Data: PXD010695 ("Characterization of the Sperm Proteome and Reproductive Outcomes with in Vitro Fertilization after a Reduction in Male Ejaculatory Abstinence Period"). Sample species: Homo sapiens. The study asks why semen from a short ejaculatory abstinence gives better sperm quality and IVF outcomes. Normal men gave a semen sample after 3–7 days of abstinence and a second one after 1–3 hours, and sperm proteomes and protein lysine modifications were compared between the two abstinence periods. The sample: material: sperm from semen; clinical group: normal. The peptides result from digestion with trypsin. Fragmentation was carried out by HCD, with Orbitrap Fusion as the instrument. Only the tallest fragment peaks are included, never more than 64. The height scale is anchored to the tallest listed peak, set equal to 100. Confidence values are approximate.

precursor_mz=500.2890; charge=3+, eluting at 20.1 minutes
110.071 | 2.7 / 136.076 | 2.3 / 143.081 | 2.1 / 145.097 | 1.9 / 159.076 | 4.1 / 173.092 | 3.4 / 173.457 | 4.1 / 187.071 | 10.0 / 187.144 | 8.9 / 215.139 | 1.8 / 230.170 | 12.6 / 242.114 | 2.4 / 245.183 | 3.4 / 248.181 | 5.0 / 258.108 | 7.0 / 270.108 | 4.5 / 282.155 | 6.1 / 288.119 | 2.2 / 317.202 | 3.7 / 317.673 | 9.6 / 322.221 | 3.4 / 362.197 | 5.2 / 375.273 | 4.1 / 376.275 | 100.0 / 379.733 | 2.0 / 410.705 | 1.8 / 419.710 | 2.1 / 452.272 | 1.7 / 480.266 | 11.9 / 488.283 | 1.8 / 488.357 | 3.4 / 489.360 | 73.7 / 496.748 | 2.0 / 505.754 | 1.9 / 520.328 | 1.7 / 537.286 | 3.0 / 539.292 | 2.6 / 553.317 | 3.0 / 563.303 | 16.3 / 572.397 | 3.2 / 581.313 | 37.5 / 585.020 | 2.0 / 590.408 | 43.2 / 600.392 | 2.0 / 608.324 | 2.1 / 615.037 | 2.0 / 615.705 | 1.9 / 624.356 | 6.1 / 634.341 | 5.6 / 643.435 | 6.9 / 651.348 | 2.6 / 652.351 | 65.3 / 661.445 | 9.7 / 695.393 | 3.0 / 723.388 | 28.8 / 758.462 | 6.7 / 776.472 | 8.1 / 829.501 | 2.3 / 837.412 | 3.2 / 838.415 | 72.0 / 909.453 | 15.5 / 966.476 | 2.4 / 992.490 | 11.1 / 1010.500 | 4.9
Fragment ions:
- y1, 376.275
- y2, 489.360
- y2(2+), 245.183
- y3, 590.408
- y4, 661.445
- y5, 776.472
- b1, 317.202
- b2, 480.266
- b3, 581.313
- b4, 652.351
- b5, 723.388
- b6, 838.415
- b7, 909.453
- b8, 1010.500
- y3-H2O, 572.397
- y4-H2O, 643.435
- y4-H2O(2+), 322.221
- y5-H2O, 758.462
- y5-H2O(2+), 379.733
- y6-H2O, 829.501
- b3-H2O, 563.303
- b4-H2O, 634.341
- b8-H2O, 992.490
- a2, 452.272
- a3, 553.317
- a4, 624.356
- a5, 695.393
- int. AA, 143.081
- int. TA-CO, 145.097
- int. AD-CO, 159.076
- int. TA, 173.092
- int. AD, 187.071
- int. TL-CO, 187.144
- int. TL, 215.139
- int. AAD, 258.108
- int. DAT-H2O, 270.108
- int. DAT, 288.119
- imm Y, 136.076
- intact tag, 230.170
Assignment: [TMT6plex]-SYTAADATLK[TMT6plex] (confident, 99%)
Modified residues: a TMT 6/10/11-plex tag on the N-terminus and a TMT 6/10/11-plex tag on K10
Matched intensity: 89%
Bond coverage: 9 of 9
Protein: Ubiquitin-like modifier-activating enzyme 6 (UBA6, A0AVT1)
Residues: 522-531
Taxon: Homo sapiens
Precursor neutral mass: 1497.845 Da
Stretches of unproven order: none